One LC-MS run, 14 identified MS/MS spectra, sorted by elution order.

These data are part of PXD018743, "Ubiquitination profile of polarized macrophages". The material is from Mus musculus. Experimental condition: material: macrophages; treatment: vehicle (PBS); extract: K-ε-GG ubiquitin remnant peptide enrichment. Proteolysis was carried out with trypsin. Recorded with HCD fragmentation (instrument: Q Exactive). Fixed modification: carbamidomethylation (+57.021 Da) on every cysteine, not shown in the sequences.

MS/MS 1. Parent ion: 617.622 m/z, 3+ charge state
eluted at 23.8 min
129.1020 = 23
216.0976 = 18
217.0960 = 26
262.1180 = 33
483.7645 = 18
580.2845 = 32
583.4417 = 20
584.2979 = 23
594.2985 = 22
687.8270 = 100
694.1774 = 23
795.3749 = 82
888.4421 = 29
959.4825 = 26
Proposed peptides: {"FNSQSQAEAHYK[GG]GNR": 0.90}
Formula: C77H115N27O27
Calculated monoisotopic mass: 1849.8456 Da
Peak labels:
y6 888.4421
y7 959.4825
y9++ 580.2845
y11++ 687.8270
y13++ 795.3749
b2 262.1180
int(SQ) 216.0976

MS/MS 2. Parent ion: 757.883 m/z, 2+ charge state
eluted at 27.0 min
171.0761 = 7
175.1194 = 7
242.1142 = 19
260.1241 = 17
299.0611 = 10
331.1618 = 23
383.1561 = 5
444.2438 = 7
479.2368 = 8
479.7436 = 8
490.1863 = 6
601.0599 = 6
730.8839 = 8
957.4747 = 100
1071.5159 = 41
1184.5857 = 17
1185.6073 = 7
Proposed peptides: {"TSAALNPEQK[GG]ADR": 0.90}
Formula: C61H103N21O24
Calculated monoisotopic mass: 1513.7485 Da
Peak labels:
y1 175.1194
y7 957.4747
y7++ 479.2368
y8 1071.5159
y9 1184.5857
b3 260.1241
b4 331.1618
b5 444.2438
b2-H2O 171.0761
b3-H2O 242.1142

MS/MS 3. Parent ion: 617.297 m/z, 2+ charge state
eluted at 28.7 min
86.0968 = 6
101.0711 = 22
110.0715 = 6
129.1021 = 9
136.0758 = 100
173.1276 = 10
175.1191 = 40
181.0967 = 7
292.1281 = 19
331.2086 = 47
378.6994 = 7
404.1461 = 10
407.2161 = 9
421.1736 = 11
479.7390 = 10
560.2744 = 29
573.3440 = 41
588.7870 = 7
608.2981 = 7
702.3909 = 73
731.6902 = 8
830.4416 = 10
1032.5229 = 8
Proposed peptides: {"[Gln->pyro-Glu]-QEYQEK[GG]GVR": 0.99}
Formula: C52H80N16O19
Calculated monoisotopic mass: 1232.5786 Da
Peak labels:
y1 175.1191
y3 331.2086
y4 573.3440
y5 702.3909
y6 830.4416
b3 404.1461
y6-NH3++ 407.2161
p-H2O++ 608.2981
int(YQ) 292.1281
int(EYQ) 421.1736
imm Q 101.0711
imm Y 136.0758

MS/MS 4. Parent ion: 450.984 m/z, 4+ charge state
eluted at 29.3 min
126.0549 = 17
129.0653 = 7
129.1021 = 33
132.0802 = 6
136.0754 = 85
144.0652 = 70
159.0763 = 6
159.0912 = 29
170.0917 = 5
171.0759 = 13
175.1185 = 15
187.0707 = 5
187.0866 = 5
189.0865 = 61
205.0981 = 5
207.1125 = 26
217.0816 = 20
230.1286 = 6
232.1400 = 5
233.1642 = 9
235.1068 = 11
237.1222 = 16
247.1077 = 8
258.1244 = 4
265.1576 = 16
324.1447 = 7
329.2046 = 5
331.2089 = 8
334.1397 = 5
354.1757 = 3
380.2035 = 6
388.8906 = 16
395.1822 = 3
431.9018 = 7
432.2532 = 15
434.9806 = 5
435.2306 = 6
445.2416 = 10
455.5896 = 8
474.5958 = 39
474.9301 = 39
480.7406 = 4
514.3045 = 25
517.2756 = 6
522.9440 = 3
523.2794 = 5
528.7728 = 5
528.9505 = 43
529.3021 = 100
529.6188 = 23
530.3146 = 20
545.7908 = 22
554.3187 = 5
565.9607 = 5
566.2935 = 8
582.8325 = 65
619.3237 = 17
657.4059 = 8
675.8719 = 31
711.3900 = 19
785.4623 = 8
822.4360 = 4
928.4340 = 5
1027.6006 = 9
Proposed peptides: {"DTYAWHK[GG]QKPTGVR": 0.99}
Formula: C80H121N25O23
Calculated monoisotopic mass: 1799.9067 Da
Peak labels:
y1 175.1185
y3 331.2089
y4 432.2532
y5++ 265.1576
y6 657.4059
y6++ 329.2046
y7 785.4623
y8 1027.6006
y8++ 514.3045
y9++ 582.8325
y9+++ 388.8906
y10++ 675.8719
y11++ 711.3900
y11+++ 474.5958
y12+++ 528.9505
b2 217.0816
a2 189.0865
int(TG) 159.0763
int(YA-CO) 207.1125
int(AW-CO) 230.1286
int(YA) 235.1068
int(AW) 258.1244
int(WH) 324.1447
int(HK[GG]) 380.2035
int(AWH) 395.1822
imm Y 136.0754
imm W 159.0912
y11+++ 13C 474.9301

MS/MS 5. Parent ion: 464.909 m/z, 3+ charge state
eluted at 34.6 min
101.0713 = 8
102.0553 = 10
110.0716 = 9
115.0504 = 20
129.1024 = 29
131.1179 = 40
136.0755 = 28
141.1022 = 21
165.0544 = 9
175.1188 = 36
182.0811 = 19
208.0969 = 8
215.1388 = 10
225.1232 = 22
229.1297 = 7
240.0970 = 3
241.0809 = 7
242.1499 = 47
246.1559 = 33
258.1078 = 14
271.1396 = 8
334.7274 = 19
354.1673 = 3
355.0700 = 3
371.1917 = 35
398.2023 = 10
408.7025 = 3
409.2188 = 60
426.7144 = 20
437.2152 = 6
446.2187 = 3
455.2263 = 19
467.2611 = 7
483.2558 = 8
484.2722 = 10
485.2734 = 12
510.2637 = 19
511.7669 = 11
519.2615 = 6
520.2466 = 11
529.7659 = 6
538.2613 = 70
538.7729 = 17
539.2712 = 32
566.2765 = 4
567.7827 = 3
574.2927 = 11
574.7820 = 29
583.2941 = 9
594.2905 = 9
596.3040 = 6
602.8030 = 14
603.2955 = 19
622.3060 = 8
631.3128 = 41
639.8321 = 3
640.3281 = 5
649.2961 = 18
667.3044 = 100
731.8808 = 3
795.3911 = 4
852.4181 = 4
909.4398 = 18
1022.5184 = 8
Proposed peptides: {"IQELK[GG]EEYAR": 0.99}
Formula: C60H97N17O21
Calculated monoisotopic mass: 1391.7045 Da
Peak labels:
y1 175.1188
y2 246.1559
y3 409.2188
y4 538.2613
y5 667.3044
y6 909.4398
y6++ 455.2263
y7 1022.5184
y7++ 511.7669
b2 242.1499
b3 371.1917
b4 484.2722
y2-NH3 229.1297
y4-H2O 520.2466
y5-H2O 649.2961
y6-H2O++ 446.2187
y9-H2O++ 631.3128
b2-NH3 225.1232
b3-NH3 354.1673
int(QE-H2O) 240.0970
int(QE) 258.1078
int(ELK[GG]-H2O) 467.2611
int(ELK[GG]) 485.2734
imm Q 101.0713
imm E 102.0553
imm Y 136.0755

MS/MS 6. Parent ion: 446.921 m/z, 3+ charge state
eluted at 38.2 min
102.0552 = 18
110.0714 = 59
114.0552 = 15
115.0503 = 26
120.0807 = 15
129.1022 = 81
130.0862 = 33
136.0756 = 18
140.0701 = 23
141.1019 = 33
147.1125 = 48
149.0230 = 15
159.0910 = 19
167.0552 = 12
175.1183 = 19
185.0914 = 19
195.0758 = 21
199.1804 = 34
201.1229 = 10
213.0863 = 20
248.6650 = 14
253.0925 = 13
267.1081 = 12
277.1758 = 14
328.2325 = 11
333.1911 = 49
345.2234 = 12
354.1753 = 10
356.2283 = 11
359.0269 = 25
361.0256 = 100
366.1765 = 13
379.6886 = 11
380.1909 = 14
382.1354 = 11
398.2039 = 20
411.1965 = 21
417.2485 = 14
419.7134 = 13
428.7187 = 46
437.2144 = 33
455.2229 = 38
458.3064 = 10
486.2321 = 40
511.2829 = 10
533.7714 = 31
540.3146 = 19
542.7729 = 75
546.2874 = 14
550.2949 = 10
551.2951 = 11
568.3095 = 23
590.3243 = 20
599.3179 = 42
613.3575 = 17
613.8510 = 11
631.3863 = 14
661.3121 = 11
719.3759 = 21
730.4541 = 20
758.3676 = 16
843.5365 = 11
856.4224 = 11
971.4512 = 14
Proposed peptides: {"[Acetyl]-ASSAHLVTIK[GG]R": 0.90}
Formula: C57H99N19O18
Calculated monoisotopic mass: 1337.7415 Da
Peak labels:
y1 175.1183
y4 631.3863
y5 730.4541
y6 843.5365
y10++ 613.3575
b1 114.0552
imm H 110.0714

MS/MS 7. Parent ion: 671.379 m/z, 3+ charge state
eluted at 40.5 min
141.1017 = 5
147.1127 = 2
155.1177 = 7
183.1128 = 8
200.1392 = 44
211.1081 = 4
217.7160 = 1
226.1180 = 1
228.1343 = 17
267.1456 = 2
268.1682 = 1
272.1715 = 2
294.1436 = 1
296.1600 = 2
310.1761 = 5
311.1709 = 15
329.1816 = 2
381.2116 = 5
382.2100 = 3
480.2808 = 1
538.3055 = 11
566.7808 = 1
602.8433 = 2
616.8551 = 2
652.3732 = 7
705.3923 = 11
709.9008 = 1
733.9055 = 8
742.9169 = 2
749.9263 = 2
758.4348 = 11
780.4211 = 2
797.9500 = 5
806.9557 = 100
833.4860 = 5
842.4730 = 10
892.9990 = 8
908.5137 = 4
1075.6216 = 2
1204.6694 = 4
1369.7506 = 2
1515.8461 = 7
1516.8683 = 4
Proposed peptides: {"NLTAPPTLEK[GG]KPQVAYK": 0.95}
Formula: C91H150N24O27
Calculated monoisotopic mass: 2011.1102 Da
Peak labels:
y1 147.1127
y2 310.1761
y3 381.2116
y4 480.2808
y6 705.3923
y7 833.4860
y8 1075.6216
y9 1204.6694
y9++ 602.8433
y11++ 709.9008
y12 1515.8461
y12++ 758.4348
y13++ 806.9557
y14++ 842.4730
y15++ 892.9990
b2 228.1343
b3 329.1816
y5-NH3++ 296.1600
y13-H2O++ 797.9500
b2-NH3 211.1081
b3-H2O 311.1709
b4-H2O 382.2100
a2 200.1392
int(PQ) 226.1180
int(PPTLEK[GG]) 780.4211

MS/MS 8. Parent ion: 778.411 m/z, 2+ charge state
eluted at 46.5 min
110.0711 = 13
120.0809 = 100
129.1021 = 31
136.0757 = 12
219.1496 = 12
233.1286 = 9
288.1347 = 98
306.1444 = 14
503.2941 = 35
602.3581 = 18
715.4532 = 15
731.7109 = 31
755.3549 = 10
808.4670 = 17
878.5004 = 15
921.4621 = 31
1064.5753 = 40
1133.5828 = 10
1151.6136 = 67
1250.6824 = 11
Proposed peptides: {"GTFVSGEYLVNK[GG]K": 0.99}
Formula: C70H110N18O22
Calculated monoisotopic mass: 1554.8042 Da
Peak labels:
y3 503.2941
y4 602.3581
y5 715.4532
y6 878.5004
y8 1064.5753
y9 1151.6136
y10 1250.6824
b3 306.1444
y1-H2O 129.1021
y9-H2O 1133.5828
b3-H2O 288.1347
imm F 120.0809
imm Y 136.0757

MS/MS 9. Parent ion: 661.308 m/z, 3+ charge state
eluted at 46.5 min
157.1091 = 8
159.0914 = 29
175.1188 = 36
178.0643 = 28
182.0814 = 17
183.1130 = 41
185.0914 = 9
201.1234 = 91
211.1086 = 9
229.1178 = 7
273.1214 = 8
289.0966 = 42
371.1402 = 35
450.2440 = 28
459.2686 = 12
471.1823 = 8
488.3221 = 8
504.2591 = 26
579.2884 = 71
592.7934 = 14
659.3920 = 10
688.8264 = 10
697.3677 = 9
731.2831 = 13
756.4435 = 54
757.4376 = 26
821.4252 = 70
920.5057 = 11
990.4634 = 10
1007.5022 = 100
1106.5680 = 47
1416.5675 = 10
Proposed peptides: {"EVCQSSGQVWK[GG]EQFR": 0.99}
Formula: C84H128N26O28S
Calculated monoisotopic mass: 1980.9112 Da
Peak labels:
y1 175.1188
y3 450.2440
y4 579.2884
y5 821.4252
y6 1007.5022
y6++ 504.2591
y7 1106.5680
b2 229.1178
y1-H2O 157.1091
b2-H2O 211.1086
b3-H2O 371.1402
a2 201.1234
int(SGQ) 273.1214
int(CQ) 289.0966
imm W 159.0914

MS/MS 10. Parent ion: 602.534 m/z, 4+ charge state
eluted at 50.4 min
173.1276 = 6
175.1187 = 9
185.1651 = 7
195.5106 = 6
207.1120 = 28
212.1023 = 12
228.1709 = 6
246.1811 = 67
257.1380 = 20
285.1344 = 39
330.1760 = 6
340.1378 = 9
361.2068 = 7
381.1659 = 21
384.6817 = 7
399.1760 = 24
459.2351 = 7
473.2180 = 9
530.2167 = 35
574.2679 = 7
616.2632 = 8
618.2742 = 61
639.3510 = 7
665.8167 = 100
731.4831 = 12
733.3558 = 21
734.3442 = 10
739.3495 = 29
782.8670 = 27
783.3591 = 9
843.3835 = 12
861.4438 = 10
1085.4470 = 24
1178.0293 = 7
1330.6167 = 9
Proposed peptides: {"HFNMAK[GG]SFPNEEKDAWDVK": 0.99}
Formula: C107H155N29O33S
Calculated monoisotopic mass: 2406.1063 Da
Peak labels:
y2 246.1811
y3 361.2068
y6 733.3558
y7 861.4438
y11 1330.6167
y11++ 665.8167
y12++ 739.3495
y13++ 782.8670
b2 285.1344
b3 399.1760
b4 530.2167
b6 843.3835
b11+++ 473.2180
y2-H2O 228.1709
b3-H2O 381.1659
a2 257.1380
int(PN) 212.1023
int(K[GG]S) 330.1760

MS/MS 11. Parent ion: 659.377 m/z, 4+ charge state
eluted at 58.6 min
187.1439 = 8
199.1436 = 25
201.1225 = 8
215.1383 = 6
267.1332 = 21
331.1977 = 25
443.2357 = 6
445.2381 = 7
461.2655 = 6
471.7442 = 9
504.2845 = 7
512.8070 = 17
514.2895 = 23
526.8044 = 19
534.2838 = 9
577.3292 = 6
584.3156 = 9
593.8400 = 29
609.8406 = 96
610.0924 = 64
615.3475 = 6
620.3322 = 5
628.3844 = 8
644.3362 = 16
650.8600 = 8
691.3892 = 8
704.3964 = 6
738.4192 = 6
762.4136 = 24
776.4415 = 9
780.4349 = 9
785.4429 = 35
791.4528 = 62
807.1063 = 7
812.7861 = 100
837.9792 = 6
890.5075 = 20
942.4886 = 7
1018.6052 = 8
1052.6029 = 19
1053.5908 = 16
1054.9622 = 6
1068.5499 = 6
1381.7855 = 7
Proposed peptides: {"VVPGNRVTIM[Oxidation]GIYSIKKFGLNPSK": 0.90}
Formula: C120H200N32O32S
Calculated monoisotopic mass: 2633.4727 Da
Peak labels:
y3 331.1977
y4 445.2381
y6 615.3475
y7 762.4136
y8 890.5075
y9 1018.6052
y12 1381.7855
y12++ 691.3892
y12+++ 461.2655
y14++ 776.4415
y21+++ 780.4349
y22+++ 812.7861
y22++++ 609.8406
b2 199.1436
y22++++ 13C 610.0924

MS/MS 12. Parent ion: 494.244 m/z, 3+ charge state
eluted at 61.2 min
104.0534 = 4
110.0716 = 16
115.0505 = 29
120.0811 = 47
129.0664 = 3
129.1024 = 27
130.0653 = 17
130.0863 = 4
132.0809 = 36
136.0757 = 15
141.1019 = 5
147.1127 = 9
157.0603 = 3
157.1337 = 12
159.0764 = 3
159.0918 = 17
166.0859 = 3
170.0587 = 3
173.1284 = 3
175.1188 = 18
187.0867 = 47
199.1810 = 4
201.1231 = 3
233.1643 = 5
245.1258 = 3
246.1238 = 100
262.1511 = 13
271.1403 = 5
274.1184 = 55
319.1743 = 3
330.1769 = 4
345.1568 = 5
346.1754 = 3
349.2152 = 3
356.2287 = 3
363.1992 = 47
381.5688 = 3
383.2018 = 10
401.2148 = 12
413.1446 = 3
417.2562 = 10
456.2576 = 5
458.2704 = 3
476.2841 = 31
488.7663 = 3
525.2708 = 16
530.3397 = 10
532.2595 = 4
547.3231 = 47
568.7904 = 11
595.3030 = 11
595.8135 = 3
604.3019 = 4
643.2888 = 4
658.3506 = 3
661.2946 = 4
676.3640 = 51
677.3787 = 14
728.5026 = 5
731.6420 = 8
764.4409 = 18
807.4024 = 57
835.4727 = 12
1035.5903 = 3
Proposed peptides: {"SWASK[GG]MEALTSR": 0.99}
Formula: C62H101N19O21S
Calculated monoisotopic mass: 1479.7140 Da
Peak labels:
y1 175.1188
y2 262.1511
y3 363.1992
y4 476.2841
y5 547.3231
y6 676.3640
y7 807.4024
y8++ 525.2708
y9++ 568.7904
y10++ 604.3019
b2 274.1184
b3 345.1568
y2-NH3 245.1258
y3-NH3 346.1754
y4-H2O 458.2704
y6-H2O 658.3506
y10-H2O++ 595.3030
a2 246.1238
int(AS) 159.0764
int(SK[GG]) 330.1769
int(ASK[GG]-H2O) 383.2018
int(ASK[GG]) 401.2148
imm M 104.0534
imm W 159.0918

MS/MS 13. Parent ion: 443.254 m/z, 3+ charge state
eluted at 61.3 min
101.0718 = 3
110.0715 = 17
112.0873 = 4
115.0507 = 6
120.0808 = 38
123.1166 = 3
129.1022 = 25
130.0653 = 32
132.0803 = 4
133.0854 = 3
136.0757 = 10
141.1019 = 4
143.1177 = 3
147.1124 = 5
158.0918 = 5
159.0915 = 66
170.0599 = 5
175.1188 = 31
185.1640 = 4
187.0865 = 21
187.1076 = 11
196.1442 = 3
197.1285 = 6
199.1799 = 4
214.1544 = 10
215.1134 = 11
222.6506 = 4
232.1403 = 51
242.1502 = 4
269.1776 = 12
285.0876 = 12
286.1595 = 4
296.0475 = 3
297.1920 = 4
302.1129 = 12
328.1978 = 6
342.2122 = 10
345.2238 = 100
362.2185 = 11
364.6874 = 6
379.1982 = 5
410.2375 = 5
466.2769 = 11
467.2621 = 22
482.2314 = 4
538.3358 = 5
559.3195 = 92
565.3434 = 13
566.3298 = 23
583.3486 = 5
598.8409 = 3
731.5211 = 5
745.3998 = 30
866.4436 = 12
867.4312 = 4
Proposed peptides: {"QLK[GG]VWDVIGR": 0.99}
Formula: C60H98N18O16
Calculated monoisotopic mass: 1326.7408 Da
Peak labels:
y1 175.1188
y2 232.1403
y3 345.2238
y4++ 222.6506
y5 559.3195
y6 745.3998
b2 242.1502
y1-NH3 158.0918
y2-NH3 215.1134
y3-NH3 328.1978
y6-NH3++ 364.6874
b3-H2O 466.2769
b3-NH3 467.2621
b4-H2O 565.3434
b4-NH3 566.3298
b6-H2O 866.4436
b6-NH3 867.4312
a1 101.0718
a2 214.1544
int(WD) 302.1129
int(K[GG]V) 342.2122
imm R-NH3 112.0873
imm W 159.0915

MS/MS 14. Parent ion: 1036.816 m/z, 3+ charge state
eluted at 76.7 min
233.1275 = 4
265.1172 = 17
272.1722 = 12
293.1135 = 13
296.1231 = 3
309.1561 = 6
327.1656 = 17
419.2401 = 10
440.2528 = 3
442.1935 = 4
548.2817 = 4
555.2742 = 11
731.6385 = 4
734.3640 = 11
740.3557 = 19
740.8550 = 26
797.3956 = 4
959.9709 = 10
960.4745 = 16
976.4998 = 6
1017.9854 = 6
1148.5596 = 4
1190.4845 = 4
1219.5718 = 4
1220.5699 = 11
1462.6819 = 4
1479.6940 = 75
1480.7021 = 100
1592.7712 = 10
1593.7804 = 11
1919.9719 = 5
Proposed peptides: {"YEGNSYTFIDPTQLPYNEK[GG]WEFPR": 0.90}
Formula: C144H198N34O44
Calculated monoisotopic mass: 3107.4301 Da
Peak labels:
y2 272.1722
y3 419.2401
y4 548.2817
y5 734.3640
y6 976.4998
y8 1219.5718
y10 1479.6940
y10++ 740.3557
y11 1592.7712
y14++ 959.9709
b2 293.1135
b10 1190.4845
y10-NH3 1462.6819
a2 265.1172
int(PTQ-H2O) 309.1561
int(PTQ) 327.1656
int(PTQL) 440.2528
int(DPTQ) 442.1935
y10++ 13C 740.8550
y14++ 13C 960.4745
y10 13C 1480.7021
y11 13C 1593.7804